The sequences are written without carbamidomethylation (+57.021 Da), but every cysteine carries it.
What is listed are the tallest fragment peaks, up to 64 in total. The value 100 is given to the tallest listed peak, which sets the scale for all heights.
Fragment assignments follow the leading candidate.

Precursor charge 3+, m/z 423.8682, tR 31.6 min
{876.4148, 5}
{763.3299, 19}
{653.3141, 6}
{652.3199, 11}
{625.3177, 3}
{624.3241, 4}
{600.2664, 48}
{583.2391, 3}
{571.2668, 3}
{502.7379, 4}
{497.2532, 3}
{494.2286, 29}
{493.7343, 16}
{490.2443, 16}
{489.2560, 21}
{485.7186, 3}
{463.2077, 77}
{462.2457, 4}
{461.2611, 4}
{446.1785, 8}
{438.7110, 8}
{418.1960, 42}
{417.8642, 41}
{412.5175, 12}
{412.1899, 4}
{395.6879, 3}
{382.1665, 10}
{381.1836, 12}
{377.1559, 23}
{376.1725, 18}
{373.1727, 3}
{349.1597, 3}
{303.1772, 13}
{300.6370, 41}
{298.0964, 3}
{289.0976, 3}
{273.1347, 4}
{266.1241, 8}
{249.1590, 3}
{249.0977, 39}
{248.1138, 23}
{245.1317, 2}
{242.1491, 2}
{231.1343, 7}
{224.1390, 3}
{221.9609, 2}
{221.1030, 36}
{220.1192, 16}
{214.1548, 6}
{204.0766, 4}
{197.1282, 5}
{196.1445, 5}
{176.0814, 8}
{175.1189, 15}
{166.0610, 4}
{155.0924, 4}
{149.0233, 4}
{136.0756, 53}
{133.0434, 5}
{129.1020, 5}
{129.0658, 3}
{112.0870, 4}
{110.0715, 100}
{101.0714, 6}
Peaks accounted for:
y1: 175.1189
y2: 303.1772
y3: 463.2077
y4: 600.2664
y4^2: 300.6370
y5: 763.3299
y5^2: 382.1665
y6: 876.4148
y6^2: 438.7110
y7^2: 502.7379
y8^2: 571.2668
y8^3: 381.1836
b2: 266.1241
y3-17: 446.1785
y4-17: 583.2391
y7-17^2: 494.2286
b2-18: 248.1138
b2-17: 249.0977
b3-18: 376.1725
b3-17: 377.1559
b4-18: 489.2560
b4-17: 490.2443
b4-18^2: 245.1317
b5-18: 652.3199
b6-17^2: 395.6879
a1: 101.0714
precursor-18^3: 417.8642
precursor-17^3: 418.1960
int. QL-28: 214.1548
int. QL: 242.1491
int. CQ: 289.0976
int. HC: 298.0964
H immonium: 110.0715
R-17 immonium: 112.0870
C(cam) immonium: 133.0434
Y immonium: 136.0756
Ranking:
1) QHQLYHCQR (99%)
Chemical formula: C53H80N20O15S; Backbone bonds with an ion: 8 of 8; Species: Homo sapiens; Measured neutral mass: 1268.583 Da; Order not fixed by the main ion series: none

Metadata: Origin (species): Homo sapiens. Sample conditions: material: ejaculated spermatozoa. Digestion enzyme: trypsin. Note that fragmentation was by HCD.